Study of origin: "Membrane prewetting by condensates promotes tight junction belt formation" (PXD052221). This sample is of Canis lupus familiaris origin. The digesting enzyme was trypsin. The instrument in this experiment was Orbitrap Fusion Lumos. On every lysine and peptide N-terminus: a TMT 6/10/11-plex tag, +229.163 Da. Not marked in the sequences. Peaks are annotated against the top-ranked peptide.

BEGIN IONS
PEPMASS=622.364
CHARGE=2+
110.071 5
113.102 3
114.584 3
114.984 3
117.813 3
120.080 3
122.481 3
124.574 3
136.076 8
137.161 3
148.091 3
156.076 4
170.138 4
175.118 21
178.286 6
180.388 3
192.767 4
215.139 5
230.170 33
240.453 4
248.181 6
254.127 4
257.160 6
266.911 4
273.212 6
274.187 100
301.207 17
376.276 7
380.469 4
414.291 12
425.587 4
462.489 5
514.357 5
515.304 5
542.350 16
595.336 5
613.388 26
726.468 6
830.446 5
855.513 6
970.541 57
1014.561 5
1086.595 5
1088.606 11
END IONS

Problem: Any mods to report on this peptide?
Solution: No reportable modification.

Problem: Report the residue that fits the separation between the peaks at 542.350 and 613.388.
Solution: The gap is 71.038, which matches alanine (A), residue mass 71.037.

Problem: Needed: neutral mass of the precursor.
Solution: Take the m/z, subtract 1.00728, multiply what remains by 2, and you get 1242.713 Da.

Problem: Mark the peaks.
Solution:
ion	m/z
y1	175.118
cleaved tag	230.170
y2-NH3	257.160
a1	273.212
y2	274.187
b1	301.207
b2	414.291
a3	514.357
b3	542.350
b4	613.388
b5	726.468
b6	855.513
b7	970.541

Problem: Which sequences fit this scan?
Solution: ALQALEDVR [firm, 99%]